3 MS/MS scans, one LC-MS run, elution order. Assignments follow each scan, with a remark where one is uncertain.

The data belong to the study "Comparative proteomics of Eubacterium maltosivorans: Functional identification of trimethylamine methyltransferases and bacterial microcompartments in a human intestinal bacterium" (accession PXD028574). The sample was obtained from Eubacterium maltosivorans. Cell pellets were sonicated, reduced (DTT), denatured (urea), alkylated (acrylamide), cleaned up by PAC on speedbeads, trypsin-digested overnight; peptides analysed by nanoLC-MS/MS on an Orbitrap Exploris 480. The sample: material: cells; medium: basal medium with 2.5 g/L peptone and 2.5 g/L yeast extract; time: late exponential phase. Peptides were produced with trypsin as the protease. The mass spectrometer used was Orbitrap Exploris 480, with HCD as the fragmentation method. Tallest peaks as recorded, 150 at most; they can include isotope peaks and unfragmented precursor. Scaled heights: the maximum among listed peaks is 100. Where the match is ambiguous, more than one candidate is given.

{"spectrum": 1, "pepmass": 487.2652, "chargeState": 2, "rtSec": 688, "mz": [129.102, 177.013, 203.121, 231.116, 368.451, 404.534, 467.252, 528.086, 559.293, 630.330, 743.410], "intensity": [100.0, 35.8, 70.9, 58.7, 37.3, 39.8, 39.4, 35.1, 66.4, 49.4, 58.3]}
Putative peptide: MVLAGAGGAAR, 0.90
Labelled peaks: 203.121 -> a2 | 231.116 -> b2 | 559.293 -> y7 | 630.330 -> y8 | 743.410 -> y9

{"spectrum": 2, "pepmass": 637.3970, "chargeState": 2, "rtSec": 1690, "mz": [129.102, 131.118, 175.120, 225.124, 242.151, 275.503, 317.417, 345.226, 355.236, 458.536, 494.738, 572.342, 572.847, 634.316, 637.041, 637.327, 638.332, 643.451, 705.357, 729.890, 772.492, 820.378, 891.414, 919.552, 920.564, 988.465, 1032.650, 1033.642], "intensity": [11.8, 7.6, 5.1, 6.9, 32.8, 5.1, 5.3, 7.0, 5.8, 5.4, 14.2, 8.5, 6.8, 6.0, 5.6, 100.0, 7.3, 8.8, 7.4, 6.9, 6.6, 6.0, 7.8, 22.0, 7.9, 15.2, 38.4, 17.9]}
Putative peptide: IQIFEGVVLKK, 0.90
Labelled peaks: 129.102 -> y1-18 | 225.124 -> b2-17 | 242.151 -> b2 | 355.236 -> b3 | 572.342 -> y10-17^2 | 572.847 -> y10-17^2 M+1 | 643.451 -> y6 | 772.492 -> y7 | 919.552 -> y8 | 1032.650 -> y9
Likely also present: AVPNMTVLVPADATETQR/3 at m/z 638.33, with 175.120 -> y1 | 634.316 -> y5 | 705.357 -> y6 | 820.378 -> y7 | 891.414 -> y8 | 988.465 -> y9

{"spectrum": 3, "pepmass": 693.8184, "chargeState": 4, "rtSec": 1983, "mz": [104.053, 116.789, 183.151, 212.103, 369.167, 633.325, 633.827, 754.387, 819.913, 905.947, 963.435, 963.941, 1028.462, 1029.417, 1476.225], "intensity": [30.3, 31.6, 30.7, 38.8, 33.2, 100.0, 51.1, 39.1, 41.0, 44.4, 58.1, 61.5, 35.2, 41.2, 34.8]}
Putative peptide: GGPIFDMEDGDMEIGMGIHGEPGVRR, 0.60
Labelled peaks: 104.053 -> immonium M | 212.103 -> b3 | 633.325 -> y12^2 | 633.827 -> y12^2 M+1 | 754.387 -> y14^2 | 819.913 -> y15^2 | 905.947 -> y17^2 | 963.435 -> y18^2 | 963.941 -> y18^2 M+1